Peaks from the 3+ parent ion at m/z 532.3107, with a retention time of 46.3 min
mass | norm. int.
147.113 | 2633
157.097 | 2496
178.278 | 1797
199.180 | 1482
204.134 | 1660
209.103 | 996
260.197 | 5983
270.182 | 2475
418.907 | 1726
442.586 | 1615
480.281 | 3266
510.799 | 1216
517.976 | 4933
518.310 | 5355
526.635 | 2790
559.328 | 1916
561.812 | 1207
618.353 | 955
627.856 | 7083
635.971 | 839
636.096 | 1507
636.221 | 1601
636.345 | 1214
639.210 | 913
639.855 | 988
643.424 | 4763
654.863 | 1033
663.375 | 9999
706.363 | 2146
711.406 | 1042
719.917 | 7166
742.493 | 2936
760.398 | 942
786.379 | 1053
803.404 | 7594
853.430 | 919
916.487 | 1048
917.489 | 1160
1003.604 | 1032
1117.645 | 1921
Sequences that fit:
- (+43.01)-ILAHNNFVGRLIGK	fairly high, 85%
- something unlisted	very low, 15%
Monoisotopic mass: 1593.9103 Da | Precursor error: -0.0 ppm | Intensity explained: 61% | Bonds covered: 11 of 13 | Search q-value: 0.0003 | Order not fixed by the main ion series: G9-L11
Matched peaks: 663.375 (y_12(2+)), 719.917 (y_13(2+)), 627.856 (y_11(2+)), 643.424 (y_6), 480.281 (y_13(3+)), 742.493 (y_7), 526.635 (parent-NH3(3+)), 147.113 (y_1), 157.097 (b_1), 270.182 (b_2), 706.363 (b_6), 1117.645 (y_10), 559.328 (y_10(2+)), 418.907 (y_11(3+)), 204.134 (y_2), 442.586 (y_12(3+)), 711.406 (y_13-NH3(2+)), 654.863 (y_12-NH3(2+)), 1003.604 (y_9), 209.103 (internal AH), 639.855 (b_11(2+)), 853.430 (b_7)

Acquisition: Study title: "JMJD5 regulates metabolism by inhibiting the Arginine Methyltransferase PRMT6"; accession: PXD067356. Species listed for the study: Homo sapiens and Mus musculus. The protease here was trypsin. MS/MS on Orbitrap Fusion Lumos, fragmentation by HCD.